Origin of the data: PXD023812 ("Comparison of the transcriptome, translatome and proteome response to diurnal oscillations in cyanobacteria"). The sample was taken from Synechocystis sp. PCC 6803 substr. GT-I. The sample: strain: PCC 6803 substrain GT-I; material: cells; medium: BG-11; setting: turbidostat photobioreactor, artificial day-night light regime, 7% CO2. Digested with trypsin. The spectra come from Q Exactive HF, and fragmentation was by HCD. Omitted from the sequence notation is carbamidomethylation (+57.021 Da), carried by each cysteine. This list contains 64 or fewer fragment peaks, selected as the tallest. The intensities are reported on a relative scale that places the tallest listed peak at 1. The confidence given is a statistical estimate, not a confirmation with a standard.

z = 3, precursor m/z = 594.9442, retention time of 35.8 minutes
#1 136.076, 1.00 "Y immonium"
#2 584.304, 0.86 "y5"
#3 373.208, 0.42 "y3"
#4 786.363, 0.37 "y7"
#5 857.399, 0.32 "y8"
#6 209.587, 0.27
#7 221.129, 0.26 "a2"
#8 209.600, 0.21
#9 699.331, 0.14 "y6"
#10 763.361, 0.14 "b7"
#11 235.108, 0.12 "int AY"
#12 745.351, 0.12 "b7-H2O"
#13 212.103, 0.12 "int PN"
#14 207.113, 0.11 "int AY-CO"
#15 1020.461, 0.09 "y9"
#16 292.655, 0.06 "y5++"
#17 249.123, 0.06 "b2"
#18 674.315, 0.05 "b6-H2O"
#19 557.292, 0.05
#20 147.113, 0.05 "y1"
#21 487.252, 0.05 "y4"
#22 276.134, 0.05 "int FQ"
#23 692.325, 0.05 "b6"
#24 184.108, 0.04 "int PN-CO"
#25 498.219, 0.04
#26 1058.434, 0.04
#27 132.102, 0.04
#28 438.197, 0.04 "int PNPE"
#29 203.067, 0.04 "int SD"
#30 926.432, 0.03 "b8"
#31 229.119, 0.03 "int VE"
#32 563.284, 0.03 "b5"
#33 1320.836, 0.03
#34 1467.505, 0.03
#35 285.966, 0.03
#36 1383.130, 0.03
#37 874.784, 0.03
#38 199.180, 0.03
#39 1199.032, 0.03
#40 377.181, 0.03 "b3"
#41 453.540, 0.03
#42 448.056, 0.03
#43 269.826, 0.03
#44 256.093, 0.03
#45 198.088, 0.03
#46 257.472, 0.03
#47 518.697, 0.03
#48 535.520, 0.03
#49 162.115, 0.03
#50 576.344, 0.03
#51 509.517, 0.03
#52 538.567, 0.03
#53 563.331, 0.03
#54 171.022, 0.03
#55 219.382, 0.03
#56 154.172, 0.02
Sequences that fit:
  TFQSVEAYASDPNPEK (very high, 99%)
Modifications: none; Elemental formula: C78H115N19O29; Precursor mass error: -0.0 ppm; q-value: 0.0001; Organism: Synechocystis sp.; Residues whose order the peaks leave open: T1-F2, S4-V5, P14-E15